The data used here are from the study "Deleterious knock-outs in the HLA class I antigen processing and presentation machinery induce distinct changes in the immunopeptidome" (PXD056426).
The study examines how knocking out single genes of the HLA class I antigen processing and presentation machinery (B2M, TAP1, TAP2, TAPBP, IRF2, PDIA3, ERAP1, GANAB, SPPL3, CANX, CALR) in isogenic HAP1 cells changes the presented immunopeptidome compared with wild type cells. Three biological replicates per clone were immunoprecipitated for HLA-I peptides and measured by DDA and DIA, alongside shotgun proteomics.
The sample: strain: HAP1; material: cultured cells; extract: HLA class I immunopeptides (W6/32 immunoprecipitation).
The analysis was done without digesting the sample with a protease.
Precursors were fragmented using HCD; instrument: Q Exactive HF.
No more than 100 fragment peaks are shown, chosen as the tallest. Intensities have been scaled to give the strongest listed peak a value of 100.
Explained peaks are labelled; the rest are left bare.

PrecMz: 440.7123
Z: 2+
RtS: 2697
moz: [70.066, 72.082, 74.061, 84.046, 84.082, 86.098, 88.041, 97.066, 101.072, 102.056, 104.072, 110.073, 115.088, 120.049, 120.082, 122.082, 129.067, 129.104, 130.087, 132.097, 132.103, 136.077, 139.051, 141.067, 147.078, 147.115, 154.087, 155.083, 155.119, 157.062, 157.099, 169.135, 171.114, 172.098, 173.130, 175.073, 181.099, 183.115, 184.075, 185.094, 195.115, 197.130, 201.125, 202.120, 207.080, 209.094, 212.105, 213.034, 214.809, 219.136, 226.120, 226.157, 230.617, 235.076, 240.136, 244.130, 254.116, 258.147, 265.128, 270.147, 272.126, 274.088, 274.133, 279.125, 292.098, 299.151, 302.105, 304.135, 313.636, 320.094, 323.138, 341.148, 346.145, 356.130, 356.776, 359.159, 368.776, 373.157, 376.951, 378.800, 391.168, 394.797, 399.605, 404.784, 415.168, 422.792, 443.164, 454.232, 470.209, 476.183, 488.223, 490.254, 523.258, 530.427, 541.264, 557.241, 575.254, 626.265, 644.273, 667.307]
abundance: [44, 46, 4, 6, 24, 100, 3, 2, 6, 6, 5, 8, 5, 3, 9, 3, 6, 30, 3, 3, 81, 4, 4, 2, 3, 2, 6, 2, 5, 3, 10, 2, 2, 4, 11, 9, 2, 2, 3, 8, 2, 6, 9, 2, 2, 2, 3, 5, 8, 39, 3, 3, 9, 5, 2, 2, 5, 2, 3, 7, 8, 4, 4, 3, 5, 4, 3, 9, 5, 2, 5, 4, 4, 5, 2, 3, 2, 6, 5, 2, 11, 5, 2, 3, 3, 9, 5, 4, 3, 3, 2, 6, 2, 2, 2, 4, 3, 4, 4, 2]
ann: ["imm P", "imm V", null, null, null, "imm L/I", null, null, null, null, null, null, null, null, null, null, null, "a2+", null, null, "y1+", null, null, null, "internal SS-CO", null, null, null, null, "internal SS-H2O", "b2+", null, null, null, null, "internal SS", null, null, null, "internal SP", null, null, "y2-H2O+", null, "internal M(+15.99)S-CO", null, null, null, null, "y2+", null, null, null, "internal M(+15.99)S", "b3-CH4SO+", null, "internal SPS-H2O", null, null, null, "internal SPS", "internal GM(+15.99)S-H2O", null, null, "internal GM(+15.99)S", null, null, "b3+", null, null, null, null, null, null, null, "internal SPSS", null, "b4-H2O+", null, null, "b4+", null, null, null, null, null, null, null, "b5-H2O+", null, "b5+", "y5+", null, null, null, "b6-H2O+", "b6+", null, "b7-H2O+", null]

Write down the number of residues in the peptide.
Residue count: 9.

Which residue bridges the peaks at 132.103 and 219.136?
The spacing comes out at 87.033. That corresponds to serine (S), residue mass 87.032.

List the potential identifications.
{"VGM(+15.99)SPSSSL": 0.99}